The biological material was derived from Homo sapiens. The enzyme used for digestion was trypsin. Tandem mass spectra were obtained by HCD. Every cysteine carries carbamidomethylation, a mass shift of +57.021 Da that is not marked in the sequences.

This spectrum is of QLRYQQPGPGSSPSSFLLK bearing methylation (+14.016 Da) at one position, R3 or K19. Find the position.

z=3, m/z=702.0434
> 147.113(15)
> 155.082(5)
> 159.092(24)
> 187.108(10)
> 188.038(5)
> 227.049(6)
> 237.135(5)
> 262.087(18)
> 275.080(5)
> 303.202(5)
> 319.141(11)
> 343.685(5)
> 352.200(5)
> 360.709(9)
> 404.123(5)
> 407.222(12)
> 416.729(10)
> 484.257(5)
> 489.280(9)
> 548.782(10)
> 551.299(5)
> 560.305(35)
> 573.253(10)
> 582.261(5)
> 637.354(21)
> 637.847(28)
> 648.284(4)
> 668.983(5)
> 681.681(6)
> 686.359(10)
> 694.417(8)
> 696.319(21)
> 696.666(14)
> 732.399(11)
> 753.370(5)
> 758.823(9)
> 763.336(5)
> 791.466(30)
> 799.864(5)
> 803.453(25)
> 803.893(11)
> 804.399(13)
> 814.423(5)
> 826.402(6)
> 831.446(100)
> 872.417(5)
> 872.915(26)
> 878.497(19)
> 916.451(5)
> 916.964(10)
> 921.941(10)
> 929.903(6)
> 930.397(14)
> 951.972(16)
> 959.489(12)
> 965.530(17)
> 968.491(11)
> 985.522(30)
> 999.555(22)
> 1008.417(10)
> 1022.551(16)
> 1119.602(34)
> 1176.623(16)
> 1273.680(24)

R3, not K19, is consistent with y11^2 at 560.305, b6 at 831.446 and y11 at 1119.602. The modification is on R3: QLR(me)YQQPGPGSSPSSFLLK.

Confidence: 0.99
Identified fragments: {"b6": 831.446, "y11^2": 560.305, "y11": 1119.602, "y7": 791.466, "b8": 985.522, "a6": 803.453, "y13": 1273.680, "y8": 878.497, "y9": 965.530, "y10": 1022.551, "y12": 1176.623, "y1": 147.113, "b6-H2O^2": 407.222, "b8-NH3": 968.491, "b5-NH3": 686.359, "y6": 694.417, "b6-NH3": 814.423, "y11-H2O^2": 551.299, "b8-H2O^2": 484.257, "internal PG": 155.082, "b5-NH3^2": 343.685, "b5^2": 352.200}